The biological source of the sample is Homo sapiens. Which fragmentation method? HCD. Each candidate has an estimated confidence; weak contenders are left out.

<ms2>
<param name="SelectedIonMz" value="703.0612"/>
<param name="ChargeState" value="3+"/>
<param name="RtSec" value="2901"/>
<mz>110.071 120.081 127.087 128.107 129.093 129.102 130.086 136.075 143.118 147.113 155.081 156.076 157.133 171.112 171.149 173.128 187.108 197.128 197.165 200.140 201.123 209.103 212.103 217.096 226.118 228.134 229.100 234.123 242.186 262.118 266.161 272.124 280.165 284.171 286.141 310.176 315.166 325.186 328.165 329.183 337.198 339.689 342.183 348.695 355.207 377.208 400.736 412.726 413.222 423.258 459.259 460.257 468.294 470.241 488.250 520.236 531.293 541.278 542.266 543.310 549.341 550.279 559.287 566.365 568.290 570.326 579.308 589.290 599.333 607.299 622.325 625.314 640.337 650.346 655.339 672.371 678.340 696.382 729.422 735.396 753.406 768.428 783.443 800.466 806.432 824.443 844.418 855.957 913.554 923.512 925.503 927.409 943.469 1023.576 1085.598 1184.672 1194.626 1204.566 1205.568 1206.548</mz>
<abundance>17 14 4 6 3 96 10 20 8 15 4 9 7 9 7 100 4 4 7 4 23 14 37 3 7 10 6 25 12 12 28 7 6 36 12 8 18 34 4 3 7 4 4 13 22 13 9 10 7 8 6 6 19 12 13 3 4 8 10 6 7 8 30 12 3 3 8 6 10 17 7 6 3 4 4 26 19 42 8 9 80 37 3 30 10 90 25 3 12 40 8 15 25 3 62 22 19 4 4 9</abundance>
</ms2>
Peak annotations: y1 at 147.113, y2 at 284.171, y3 at 355.207, y4 at 468.294, y5 at 599.333, y6 at 696.382, y6 2+ at 348.695, y7 at 753.406, y7 2+ at 377.208, y8 at 824.443, y8 2+ at 412.726, y9 at 923.512, y12 at 1194.626, b2 at 242.186, b5 at 566.365, b6 at 729.422, b7 at 800.466, b7 2+ at 400.736, b8 at 913.554, b10 at 1085.598, b11 at 1184.672, y1-H2O at 129.102, y1-NH3 at 130.086, y2-H2O at 266.161, y3-H2O at 337.198, b5-NH3 at 549.341, b7-NH3 at 783.443, GP-CO internal at 127.087, IG-CO internal at 143.118, GP internal at 155.081, IG internal at 171.112, NI-CO internal at 200.140, AH internal at 209.103, PN internal at 212.103, AGP internal at 226.118, NI internal at 228.134, PM internal at 229.100, GDV internal at 272.124, IGD internal at 286.141, IPN internal at 325.186, PML internal at 342.183, PMLA internal at 413.222, PNIY internal at 488.250, PMLAH internal at 550.279, PNIYA internal at 559.287, PNIYAI internal at 672.371, Imm-H at 110.071, Imm-Y at 136.075
Suggested sequence: KIPNIYAIGDVVAGPMLAHK 99%
Modified residues: none; Chemical formula: C97H159N25O25S; Calculated monoisotopic mass: 2106.1660 Da; Share of listed intensity explained: 64%; Bond coverage: 15 of 19; From protein: Dihydrolipoyl dehydrogenase, mitochondrial (DLD, P09622); Neutral mass: 2106.162 Da